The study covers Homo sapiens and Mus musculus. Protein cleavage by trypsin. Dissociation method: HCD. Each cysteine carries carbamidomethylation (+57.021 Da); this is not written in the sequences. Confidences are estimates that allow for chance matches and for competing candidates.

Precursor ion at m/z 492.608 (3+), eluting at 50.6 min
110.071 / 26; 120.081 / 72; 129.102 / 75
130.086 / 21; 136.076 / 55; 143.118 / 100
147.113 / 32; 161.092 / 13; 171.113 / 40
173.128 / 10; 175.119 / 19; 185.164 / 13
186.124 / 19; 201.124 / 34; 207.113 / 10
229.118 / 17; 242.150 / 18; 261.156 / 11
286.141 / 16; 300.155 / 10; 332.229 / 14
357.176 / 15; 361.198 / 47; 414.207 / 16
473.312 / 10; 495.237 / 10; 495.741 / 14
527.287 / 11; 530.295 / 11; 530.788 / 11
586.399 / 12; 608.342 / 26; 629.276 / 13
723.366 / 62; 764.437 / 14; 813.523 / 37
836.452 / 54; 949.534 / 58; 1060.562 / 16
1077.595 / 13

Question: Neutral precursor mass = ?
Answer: The m/z less the proton mass (1.00728), all multiplied by 3, is 1474.802 Da.

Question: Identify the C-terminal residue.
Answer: Residue: lysine (K).

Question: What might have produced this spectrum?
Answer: VADLQLIDFEGKK, almost certain, 99%

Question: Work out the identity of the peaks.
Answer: [(120.081, "imm. F"), (129.102, "y1-18"), (130.086, "y1-17"), (143.118, "a2"), (147.113, "y1"), (171.113, "b2"), (186.124, "int GK"), (201.124, "int DL-28"), (229.118, "int DL"), (242.150, "int LQ"), (286.141, "b3"), (300.155, "int ADL"), (332.229, "y3"), (357.176, "int DLQ"), (527.287, "b5"), (530.295, "y9-18^2"), (530.788, "y9-17^2"), (608.342, "y5"), (723.366, "y6"), (836.452, "y7"), (949.534, "y8"), (1060.562, "y9-17"), (1077.595, "y9")]

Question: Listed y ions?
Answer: y1, y3, y5, y6, y7, y8 and y9.

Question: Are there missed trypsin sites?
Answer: Uncut after K12; total 1.

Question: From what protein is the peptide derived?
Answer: Calcium-binding protein 39 (CAB39, Q9Y376, Homo sapiens), residues 84 to 96; the same sequence is also encoded elsewhere (other genes: 1).